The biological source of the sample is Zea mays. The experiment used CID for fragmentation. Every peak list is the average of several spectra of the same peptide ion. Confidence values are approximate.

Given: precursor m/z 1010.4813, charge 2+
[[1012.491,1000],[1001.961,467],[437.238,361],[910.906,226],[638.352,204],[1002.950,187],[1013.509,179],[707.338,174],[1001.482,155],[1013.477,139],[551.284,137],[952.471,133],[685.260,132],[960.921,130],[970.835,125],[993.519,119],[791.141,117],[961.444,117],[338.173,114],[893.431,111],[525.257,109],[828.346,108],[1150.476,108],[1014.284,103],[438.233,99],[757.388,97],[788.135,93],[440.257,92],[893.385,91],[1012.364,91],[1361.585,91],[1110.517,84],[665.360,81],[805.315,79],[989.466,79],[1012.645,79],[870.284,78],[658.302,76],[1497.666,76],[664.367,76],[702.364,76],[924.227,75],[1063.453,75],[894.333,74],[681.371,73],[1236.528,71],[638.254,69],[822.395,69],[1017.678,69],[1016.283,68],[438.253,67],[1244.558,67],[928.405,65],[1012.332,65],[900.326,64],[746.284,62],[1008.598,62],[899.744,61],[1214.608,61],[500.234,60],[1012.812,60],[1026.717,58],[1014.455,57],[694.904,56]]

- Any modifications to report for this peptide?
  Yes, modified as follows: carbamidomethylation on C11.

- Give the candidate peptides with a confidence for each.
  VTHVNLNDNSC[Carbamidomethyl]AGLQYSK [confident, 99%]

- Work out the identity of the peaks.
  - 338.173: b3
- 437.238: b4
- 438.233: b4 isotope
- 525.257: y4
- 551.284: b5
- 638.352: y5
- 664.367: b6
- 893.431: b8
- 928.405: b17-18^2+
- 960.921: y17^2+
- 989.466: b9-18
- 1001.482: parent-18^2+
- 1001.961: parent-17^2+
- 1013.477: y9
- 1110.517: y10-17
- 1236.528: b11-18

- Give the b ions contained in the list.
  b3, b4, b5, b6 and b8.

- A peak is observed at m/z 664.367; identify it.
  The signal at m/z 664.367 corresponds to b6, namely the first 6 residues (VTHVNL), charge 1+.

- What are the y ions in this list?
  y4, y5, y9 and y17.